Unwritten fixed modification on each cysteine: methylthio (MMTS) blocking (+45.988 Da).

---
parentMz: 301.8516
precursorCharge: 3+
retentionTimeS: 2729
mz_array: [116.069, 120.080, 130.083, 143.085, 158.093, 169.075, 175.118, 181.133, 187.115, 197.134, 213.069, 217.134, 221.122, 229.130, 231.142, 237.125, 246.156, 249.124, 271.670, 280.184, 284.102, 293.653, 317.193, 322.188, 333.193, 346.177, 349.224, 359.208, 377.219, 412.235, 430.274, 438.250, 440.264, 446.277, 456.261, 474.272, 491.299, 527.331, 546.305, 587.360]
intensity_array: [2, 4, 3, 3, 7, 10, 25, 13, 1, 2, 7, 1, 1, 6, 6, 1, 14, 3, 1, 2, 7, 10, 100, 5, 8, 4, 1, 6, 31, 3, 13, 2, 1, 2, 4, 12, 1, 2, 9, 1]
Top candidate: KTFPIAAR (prob. 99%)
Chemical formula: C42H70N12O10; Theoretical neutral mass: 902.5338 Da; Precursor mass error: -0.9 ppm; Share of listed intensity explained: 70%; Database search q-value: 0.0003; Neutral mass: 902.533 Da; Order taken from the database: K1-F3
Fragment ions:
- F immonium, 120.080
- y1-NH3, 158.093
- y1, 175.118
- y2-NH3, 229.130
- y2, 246.156
- TF internal, 249.124
- y3, 317.193
- TFP internal, 346.177
- a3, 349.224
- b3-H2O, 359.208
- b3, 377.219
- y4, 430.274
- a4, 446.277
- b4-H2O, 456.261
- b4, 474.272
- y5, 527.331
- b5, 587.360

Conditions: The material is from Heligmosomoides polygyrus bakeri. Recorded for this sample: material: excretory-secretory products; time: L4 stage (6 days post infection). The proteins underwent trypsin digestion. Mass spectrometer: LTQ Orbitrap Elite.